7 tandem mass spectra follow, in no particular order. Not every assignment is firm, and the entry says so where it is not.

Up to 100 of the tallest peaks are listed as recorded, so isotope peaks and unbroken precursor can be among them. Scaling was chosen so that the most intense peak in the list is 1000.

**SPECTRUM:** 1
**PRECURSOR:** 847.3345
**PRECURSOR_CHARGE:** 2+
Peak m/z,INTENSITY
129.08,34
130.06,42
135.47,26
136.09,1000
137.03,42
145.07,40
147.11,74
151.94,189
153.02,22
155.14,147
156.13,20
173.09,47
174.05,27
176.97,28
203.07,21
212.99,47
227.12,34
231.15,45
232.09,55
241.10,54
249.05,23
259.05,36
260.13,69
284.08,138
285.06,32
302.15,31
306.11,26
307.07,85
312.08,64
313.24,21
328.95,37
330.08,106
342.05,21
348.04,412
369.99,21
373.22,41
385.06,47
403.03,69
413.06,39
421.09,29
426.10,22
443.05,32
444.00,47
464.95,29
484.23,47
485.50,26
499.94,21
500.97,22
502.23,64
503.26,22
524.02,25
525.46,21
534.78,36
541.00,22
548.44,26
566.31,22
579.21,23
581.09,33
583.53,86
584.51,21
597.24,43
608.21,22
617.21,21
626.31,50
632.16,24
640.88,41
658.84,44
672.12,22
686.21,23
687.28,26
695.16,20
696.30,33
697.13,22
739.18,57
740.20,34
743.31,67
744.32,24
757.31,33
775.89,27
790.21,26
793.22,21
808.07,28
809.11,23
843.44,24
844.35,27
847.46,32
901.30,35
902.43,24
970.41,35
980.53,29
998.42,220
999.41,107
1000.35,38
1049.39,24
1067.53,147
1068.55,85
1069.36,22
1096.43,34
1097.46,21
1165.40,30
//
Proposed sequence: ATEEPS(+79.97)GTGS(+79.97)DELIK
Estimated probability: 0.75
Competing matches: ATEEPS(+79.97)GT(+79.97)GSDELIK 0.20
Measured neutral mass: 1692.654 Da
Peak annotations, assuming the first: 129.08 = y1-H2O; 130.06 = y1-NH3; 145.07 = a2; 147.11 = y1; 155.14 = b2-H2O; 173.09 = b2; 260.13 = y2; 284.08 = b3-H2O; 302.15 = b3; 373.22 = y3; 413.06 = b4-H2O; 484.23 = y4-H2O; 502.23 = y4; 503.26 = y4 M+1; 583.53 = y11-H3PO4^2+ or y10^2+; 597.24 = b6-H3PO4; 617.21 = y5; 686.21 = y6-H3PO4; 695.16 = b6; 743.31 = y7-H3PO4; 744.32 = y7-H3PO4 M+1; 844.35 = y8-H3PO4; 1165.40 = y11-H3PO4

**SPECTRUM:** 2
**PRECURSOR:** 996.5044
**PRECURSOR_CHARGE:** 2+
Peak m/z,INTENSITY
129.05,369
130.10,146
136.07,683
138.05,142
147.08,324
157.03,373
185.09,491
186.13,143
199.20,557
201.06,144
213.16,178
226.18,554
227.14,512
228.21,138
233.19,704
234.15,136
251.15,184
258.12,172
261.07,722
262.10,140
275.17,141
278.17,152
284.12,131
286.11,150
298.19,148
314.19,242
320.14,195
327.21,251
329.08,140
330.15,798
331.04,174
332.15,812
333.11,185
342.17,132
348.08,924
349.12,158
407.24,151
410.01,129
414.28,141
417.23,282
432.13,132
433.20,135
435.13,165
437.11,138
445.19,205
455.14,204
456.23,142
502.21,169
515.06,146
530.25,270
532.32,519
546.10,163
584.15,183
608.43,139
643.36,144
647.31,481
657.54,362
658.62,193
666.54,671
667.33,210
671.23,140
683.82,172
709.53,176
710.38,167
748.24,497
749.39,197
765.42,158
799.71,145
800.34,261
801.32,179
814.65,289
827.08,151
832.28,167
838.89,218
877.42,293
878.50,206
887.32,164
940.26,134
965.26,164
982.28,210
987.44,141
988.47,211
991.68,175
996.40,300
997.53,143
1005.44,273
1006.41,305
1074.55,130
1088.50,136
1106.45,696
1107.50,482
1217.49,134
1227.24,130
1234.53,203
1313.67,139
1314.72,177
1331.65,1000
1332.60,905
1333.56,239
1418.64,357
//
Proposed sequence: none found
Measured neutral mass: 1990.994 Da

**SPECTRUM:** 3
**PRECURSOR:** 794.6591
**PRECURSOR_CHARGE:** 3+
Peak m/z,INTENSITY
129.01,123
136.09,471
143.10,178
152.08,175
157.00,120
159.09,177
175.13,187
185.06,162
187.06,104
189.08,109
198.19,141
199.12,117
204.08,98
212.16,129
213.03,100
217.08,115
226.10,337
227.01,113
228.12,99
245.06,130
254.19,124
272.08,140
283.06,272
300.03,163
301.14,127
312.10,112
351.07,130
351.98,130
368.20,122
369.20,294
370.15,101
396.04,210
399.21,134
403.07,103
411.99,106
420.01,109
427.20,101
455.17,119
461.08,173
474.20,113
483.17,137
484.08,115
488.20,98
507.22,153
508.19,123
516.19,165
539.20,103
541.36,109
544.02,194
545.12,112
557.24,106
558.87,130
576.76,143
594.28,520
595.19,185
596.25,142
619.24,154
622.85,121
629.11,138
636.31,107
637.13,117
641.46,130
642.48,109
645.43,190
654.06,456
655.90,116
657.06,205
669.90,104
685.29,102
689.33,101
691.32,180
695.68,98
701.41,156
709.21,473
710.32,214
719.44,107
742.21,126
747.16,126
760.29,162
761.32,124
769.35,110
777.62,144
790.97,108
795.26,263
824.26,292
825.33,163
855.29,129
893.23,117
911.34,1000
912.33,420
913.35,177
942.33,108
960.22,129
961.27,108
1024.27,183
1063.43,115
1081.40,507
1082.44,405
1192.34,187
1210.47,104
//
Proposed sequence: DTTSFEDIS(+79.97)PQGISDDSSTGSR
Estimated probability: 0.55
Competing matches: DTTS(+79.97)FEDISPQGISDDSSTGSR 0.35
Measured neutral mass: 2380.955 Da
Peak annotations, assuming the first: 157.00 = y1-H2O; 175.13 = y1; 217.08 = b2; 245.06 = y2-NH3; 300.03 = b3-H2O; 507.22 = y5; 541.36 = y11^2+; 594.28 = y6; 595.19 = y6 M+1; 654.06 = y13^2+; 709.21 = y7; 710.32 = y7 M+1; 824.26 = y8; 825.33 = y8 M+1; 911.34 = y9; 912.33 = y9 M+1; 1081.40 = y11; 1082.44 = y11 M+1

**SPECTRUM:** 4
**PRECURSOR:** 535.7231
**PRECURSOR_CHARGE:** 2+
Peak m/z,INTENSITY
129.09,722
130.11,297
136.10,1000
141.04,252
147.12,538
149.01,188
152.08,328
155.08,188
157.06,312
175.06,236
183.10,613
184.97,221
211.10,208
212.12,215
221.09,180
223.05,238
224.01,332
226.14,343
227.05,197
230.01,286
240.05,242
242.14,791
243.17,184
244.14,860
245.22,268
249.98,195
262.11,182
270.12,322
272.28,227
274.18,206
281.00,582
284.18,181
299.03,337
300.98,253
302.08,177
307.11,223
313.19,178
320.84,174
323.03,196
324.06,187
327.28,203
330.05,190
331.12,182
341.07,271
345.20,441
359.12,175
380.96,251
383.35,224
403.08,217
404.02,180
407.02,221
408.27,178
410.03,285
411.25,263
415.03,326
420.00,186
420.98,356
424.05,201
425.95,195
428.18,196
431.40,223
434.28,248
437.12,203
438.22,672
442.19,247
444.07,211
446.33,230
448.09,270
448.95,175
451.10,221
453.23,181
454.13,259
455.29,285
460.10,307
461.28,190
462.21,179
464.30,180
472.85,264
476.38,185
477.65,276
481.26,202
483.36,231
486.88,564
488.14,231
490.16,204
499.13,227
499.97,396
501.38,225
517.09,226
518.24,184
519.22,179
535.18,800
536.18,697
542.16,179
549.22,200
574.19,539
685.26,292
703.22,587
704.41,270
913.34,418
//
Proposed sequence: SS(+79.97)LENDTPK
Estimated probability: 0.65
Competing matches: S(+79.97)SLENDTPK 0.30
Measured neutral mass: 1069.432 Da
Peak annotations, assuming the first: 129.09 = y1-H2O; 147.12 = y1; 157.06 = b2-H3PO4; 226.14 = y2-H2O; 244.14 = y2; 270.12 = b3-H3PO4; 345.20 = y3; 442.19 = y4-H2O; 460.10 = y4; 486.88 = precursor-H3PO4^2+; 574.19 = y5; 685.26 = y6-H2O; 703.22 = y6; 704.41 = y6 M+1

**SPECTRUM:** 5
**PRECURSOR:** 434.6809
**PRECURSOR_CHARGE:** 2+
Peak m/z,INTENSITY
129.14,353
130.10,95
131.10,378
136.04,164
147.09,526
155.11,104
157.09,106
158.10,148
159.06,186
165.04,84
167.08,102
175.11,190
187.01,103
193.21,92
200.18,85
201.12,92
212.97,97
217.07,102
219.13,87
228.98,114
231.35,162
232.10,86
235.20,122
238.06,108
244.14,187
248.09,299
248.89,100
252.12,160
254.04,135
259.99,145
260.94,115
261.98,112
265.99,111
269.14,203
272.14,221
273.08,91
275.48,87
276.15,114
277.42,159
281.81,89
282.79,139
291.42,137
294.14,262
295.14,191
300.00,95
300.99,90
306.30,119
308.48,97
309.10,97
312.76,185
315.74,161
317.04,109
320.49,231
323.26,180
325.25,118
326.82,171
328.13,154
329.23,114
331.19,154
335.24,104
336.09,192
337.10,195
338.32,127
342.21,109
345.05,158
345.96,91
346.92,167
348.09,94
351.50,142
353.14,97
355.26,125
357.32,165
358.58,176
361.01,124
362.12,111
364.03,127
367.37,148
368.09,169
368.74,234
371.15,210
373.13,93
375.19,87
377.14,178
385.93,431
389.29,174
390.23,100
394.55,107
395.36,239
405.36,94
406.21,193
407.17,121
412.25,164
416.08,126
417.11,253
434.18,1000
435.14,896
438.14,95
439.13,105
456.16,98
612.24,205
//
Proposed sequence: not identified
Measured neutral mass: 867.347 Da

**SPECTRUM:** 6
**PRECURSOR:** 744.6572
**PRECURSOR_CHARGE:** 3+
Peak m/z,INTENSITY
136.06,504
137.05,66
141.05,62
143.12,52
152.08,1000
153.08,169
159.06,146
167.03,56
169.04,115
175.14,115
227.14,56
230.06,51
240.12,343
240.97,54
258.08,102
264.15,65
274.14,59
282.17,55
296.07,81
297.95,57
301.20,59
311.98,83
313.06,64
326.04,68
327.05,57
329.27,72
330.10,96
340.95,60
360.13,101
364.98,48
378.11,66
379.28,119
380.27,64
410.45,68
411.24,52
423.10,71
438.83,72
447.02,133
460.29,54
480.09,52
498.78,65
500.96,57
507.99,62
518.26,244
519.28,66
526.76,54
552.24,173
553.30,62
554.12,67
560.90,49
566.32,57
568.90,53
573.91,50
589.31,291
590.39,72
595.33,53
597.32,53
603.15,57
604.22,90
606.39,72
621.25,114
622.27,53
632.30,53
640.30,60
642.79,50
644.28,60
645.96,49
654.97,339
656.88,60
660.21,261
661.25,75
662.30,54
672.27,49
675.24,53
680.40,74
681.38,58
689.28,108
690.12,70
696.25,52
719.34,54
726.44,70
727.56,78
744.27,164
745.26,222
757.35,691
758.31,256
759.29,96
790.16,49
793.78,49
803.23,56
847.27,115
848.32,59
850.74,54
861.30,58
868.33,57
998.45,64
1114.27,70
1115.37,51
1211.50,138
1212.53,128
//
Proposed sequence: ASVASDPES(+79.97)PPGGNEPAAASGQR
Estimated probability: 0.95
Error: +0.3 ppm
Measured neutral mass: 2230.950 Da
Order not shown by the fragments: A1-S2, S5-S9, P11-E15, A19-S20
Peak annotations: 141.05 = b2-H2O; 152.08 = y2^2+; 159.06 = b2; 175.14 = y1; 240.12 = b3-H2O; 258.08 = b3; 329.27 = b4; 360.13 = y3; 379.28 = y8^2+ or b8^2+; 518.26 = y5; 519.28 = y5 M+1; 589.31 = y6; 590.39 = y6 M+1; 606.39 = y13^2+; 654.97 = y14^2+; 660.21 = y7; 661.25 = y7 M+1; 689.28 = b15-H3PO4^2+ or y15-H3PO4^2+; 757.35 = y8; 758.31 = y8 M+1; 1211.50 = y13; 1212.53 = y13 M+1

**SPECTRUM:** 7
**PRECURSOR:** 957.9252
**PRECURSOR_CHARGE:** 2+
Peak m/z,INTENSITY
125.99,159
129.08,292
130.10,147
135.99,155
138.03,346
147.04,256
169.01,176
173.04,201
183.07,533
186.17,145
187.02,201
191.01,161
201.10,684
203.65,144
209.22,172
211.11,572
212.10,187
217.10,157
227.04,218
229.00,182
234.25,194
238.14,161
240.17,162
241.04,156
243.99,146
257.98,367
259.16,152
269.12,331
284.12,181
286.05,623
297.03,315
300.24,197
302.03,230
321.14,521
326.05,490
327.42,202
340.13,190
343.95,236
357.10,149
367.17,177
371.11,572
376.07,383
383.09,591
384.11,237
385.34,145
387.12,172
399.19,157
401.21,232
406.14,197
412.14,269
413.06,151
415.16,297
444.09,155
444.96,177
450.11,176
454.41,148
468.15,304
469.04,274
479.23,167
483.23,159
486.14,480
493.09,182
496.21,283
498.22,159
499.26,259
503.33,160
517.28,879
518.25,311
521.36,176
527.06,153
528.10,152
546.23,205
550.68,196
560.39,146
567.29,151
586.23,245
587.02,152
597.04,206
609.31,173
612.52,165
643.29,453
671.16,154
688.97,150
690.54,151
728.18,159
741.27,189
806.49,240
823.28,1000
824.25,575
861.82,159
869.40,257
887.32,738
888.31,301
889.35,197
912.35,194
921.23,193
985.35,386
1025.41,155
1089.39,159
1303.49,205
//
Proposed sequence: EVDGLLTSDPM(+15.99)GS(+79.97)PVSSK
Estimated probability: 0.99
Error: +1.5 ppm
Measured neutral mass: 1913.836 Da
Order not shown by the fragments: E1-V2, L5-T7, P10-M11, G12-S13, P14-V15
Peak annotations: 129.08 = y1-H2O; 147.04 = y1; 201.10 = a2; 211.11 = b2-H2O; 217.10 = y2-NH3; 229.00 = b2; 234.25 = y2; 321.14 = y3; 326.05 = b3-H2O; 343.95 = b3; 383.09 = b4-H2O; 401.21 = b4; 496.21 = b5-H2O; 499.26 = y5-H2O; 517.28 = y5; 518.25 = y5 M+1; 550.68 = y10^2+; 586.23 = y6-H3PO4; 609.31 = b6-H2O; 643.29 = y7-H3PO4; 728.18 = b7; 741.27 = y7; 887.32 = y9-H3PO4; 912.35 = b9-H2O; 985.35 = y9; 1089.39 = y11-H3PO4; 1303.49 = y13-H3PO4

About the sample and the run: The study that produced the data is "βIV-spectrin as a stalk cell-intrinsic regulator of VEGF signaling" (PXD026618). The sample under study is from Mus musculus. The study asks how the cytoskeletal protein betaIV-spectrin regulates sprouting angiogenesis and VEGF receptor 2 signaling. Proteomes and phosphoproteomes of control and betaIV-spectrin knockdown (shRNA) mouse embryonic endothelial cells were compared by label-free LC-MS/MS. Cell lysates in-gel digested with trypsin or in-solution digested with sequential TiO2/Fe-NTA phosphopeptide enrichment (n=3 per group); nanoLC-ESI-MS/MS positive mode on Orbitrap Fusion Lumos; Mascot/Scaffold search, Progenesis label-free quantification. Instrument | Orbitrap Fusion Lumos. The fragment scans are low resolution (about ±0.5 m/z).